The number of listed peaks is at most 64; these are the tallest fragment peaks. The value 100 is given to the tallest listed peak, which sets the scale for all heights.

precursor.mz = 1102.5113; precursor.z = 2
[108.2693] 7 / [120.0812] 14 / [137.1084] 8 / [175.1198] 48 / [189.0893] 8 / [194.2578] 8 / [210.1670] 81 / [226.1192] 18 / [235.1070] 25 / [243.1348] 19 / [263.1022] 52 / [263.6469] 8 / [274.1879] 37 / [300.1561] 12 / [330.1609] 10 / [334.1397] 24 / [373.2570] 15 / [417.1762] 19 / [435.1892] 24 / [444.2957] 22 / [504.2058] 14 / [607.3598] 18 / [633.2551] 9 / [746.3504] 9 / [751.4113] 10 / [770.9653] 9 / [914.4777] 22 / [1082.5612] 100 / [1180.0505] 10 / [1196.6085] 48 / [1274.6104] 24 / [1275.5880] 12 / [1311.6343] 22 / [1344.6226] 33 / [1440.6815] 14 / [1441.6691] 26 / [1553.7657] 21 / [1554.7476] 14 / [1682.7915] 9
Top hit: no confident match

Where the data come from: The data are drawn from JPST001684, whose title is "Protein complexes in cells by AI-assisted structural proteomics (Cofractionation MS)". In terms of species, the sample is from Bacillus subtilis subsp. subtilis str. 168. The sample: strain: 168. Proteins were digested with trypsin. Analysis was carried out on Q Exactive.